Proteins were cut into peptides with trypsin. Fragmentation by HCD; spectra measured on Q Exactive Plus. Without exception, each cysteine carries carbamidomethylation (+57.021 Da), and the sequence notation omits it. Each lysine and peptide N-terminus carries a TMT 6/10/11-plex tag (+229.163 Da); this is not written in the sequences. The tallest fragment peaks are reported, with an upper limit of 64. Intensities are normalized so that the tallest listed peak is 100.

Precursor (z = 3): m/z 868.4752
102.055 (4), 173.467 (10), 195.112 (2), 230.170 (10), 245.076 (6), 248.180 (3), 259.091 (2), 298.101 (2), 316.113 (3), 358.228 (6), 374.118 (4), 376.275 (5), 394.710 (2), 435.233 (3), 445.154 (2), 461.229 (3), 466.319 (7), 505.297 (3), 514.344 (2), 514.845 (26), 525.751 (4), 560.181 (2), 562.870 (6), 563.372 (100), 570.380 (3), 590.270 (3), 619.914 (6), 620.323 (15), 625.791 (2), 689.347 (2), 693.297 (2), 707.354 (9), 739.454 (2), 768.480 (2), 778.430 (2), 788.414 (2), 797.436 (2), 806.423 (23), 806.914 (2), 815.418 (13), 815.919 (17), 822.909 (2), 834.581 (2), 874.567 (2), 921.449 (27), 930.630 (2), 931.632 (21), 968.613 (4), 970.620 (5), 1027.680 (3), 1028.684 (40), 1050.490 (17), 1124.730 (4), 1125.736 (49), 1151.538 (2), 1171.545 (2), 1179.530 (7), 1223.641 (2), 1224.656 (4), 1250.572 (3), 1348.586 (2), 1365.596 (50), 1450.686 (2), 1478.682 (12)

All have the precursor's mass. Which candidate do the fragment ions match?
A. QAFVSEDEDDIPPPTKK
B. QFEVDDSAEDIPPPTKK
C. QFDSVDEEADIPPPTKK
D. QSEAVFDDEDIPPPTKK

Answer: C

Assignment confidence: very high
Peak annotations: y1 (376.275); y3 (834.581); y4 (931.632); y4^2 (466.319); y5 (1028.684); y5^2 (514.845); y6 (1125.736); y6^2 (563.372); y7^2 (619.914); b1 (358.228); b2 (505.297); b3 (620.323); b4 (707.354); b5 (806.423); b6 (921.449); b7 (1050.490); b8 (1179.530); b9 (1250.572); b10 (1365.596); b11 (1478.682); b4-H2O (689.347); b5-H2O (788.414); a5 (778.430); a8 (1151.538); a11 (1450.686); int(PP) (195.112); int(DE) (245.076); int(EE) (259.091); int(EAD-H2O) (298.101); int(EAD) (316.113); int(DEE) (374.118); int(DEEA) (445.154); imm. E (102.055); cleaved tag (230.170)